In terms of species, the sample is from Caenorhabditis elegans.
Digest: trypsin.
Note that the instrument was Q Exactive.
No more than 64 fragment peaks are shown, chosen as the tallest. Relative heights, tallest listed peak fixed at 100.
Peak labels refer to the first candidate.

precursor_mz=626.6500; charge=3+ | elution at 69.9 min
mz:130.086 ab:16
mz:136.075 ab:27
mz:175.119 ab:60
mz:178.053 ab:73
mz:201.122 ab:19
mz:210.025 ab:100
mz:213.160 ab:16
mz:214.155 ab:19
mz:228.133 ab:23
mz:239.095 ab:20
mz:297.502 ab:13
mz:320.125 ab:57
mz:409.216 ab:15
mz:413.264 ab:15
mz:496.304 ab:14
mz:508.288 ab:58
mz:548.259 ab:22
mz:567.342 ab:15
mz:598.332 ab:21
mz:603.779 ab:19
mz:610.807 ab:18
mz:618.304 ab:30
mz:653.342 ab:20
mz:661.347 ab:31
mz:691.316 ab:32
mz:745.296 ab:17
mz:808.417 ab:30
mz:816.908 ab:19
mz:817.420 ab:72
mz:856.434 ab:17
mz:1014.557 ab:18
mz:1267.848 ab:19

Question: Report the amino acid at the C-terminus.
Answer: It is arginine (R).

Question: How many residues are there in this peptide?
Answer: It has 15 residues.

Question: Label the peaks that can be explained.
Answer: {"y1": 175.119, "y4": 496.304, "y5": 567.342, "b4": 548.259, "b5": 661.347, "b6": 808.417, "b13++": 816.908, "imm. Y": 136.075}

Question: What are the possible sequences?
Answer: RMPYLFSQC[+57.0215]QAIHAR (0.99)

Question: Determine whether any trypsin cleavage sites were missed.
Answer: Uncut after R1; total 1.